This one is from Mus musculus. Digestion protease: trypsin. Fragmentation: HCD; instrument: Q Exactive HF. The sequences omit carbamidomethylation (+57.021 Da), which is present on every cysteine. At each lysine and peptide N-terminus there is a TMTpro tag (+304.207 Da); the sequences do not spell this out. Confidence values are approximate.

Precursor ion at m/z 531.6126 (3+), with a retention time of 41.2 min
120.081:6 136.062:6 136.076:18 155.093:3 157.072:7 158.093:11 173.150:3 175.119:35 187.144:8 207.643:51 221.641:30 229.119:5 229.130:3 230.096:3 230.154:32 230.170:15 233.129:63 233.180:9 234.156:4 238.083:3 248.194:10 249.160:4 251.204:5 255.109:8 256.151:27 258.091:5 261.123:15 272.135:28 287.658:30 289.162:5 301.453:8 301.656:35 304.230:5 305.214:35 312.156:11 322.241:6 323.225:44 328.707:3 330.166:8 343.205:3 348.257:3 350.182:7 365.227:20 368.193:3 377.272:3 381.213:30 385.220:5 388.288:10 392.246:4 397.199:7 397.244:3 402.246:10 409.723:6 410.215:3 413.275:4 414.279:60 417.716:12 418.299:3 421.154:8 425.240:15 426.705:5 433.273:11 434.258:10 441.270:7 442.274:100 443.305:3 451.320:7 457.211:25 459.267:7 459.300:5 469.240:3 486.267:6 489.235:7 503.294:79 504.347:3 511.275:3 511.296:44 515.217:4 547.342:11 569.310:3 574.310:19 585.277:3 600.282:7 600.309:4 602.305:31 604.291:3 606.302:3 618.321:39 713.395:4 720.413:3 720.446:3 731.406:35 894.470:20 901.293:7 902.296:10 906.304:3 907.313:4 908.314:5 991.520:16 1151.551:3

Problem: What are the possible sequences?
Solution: HCPYLDTINR, probability 0.99

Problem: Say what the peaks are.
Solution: 136.076 -> immonium Y; 158.093 -> y1-17; 175.119 -> y1; 221.641 -> b1^2+; 229.119 -> int LD; 230.096 -> int CP-28; 233.129 -> int PY-28; 258.091 -> int CP; 261.123 -> int PY; 272.135 -> y2-17; 289.162 -> y2; 301.656 -> b2^2+; 305.214 -> whole tag; 312.156 -> int LDT-18; 330.166 -> int LDT; 350.182 -> b3^2+; 385.220 -> y3-17; 402.246 -> y3; 414.279 -> a1; 421.154 -> int CPY; 442.274 -> b1; 486.267 -> y4-17; 489.235 -> int PYLD; 503.294 -> y4; 574.310 -> a2; 600.309 -> y5-18; 602.305 -> b2; 618.321 -> y5; 713.395 -> y6-18; 731.406 -> y6; 894.470 -> y7; 991.520 -> y8; 1151.551 -> y9

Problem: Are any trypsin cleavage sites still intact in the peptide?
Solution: No missed cleavages.

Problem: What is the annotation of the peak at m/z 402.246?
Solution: mz=402.246; ion=y3; description=the last 3 residues (INR), charge 1+

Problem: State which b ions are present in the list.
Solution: b1, b2 and b3.

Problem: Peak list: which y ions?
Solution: y1, y2, y3, y4, y5, y6, y7, y8 and y9.